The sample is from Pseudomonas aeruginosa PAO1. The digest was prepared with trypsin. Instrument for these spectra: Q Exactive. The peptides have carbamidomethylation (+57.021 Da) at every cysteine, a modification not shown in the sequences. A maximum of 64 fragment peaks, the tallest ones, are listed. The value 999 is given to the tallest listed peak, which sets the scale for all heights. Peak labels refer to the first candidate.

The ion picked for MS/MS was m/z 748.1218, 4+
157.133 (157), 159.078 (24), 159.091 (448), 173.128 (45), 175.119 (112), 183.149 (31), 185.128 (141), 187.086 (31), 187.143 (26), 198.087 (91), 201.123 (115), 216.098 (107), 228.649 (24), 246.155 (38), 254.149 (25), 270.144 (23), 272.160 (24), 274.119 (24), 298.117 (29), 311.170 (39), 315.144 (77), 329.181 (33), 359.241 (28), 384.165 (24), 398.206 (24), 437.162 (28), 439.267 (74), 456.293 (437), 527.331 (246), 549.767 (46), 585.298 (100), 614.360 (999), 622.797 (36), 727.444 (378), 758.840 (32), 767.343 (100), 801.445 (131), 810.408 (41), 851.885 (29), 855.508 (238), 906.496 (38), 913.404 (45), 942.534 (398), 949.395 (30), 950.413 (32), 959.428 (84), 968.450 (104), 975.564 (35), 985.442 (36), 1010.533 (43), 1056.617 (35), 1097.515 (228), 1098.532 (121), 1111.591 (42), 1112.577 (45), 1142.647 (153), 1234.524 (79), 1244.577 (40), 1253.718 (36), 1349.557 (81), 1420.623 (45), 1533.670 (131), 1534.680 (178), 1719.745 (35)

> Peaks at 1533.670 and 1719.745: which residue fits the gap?
The interval measures 186.075 and matches tryptophan (W), residue mass 186.079.

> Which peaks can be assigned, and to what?
175.119 → y1 +R
246.155 → y2 +A
359.241 → y3 +L
456.293 → y4 +P
228.649 → y4^2
527.331 → y5 +A
614.360 → y6 +S
727.444 → y7 +L
855.508 → y8 +Q
942.534 → y9 +S
1142.647 → y11 +SL
185.128 → b2 +IA
585.298 → b5 +DER
810.408 → b7 +PQ
1097.515 → b10 +TGE
1244.577 → b11 +F
622.797 → b11^2
1533.670 → b14 +SSD
767.343 → b14^2
1719.745 → b15 +W
439.267 → y4-17
157.133 → a2
272.160 → a3
173.128 → SL-28 internal
198.087 → QS-18 internal
201.123 → SL internal
216.098 → QS internal
311.170 → QSL-18 internal
315.144 → WQ internal
329.181 → QSL internal
159.091 → immonium W
1534.680 → b14+i

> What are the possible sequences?
IADERPQTGEFSSDWQSLSQLSAPLAR
Probability correct: 0.99

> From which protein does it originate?
Outer membrane protein assembly factor BamC (PA1011, Q9I4W2), residues 129 to 155.

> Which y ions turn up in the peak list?
y1, y2, y3, y4, y5, y6, y7, y8, y9 and y11.

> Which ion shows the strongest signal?
m/z 614.360 is labelled y6, which refers to the last 6 residues (SAPLAR), charge 1+.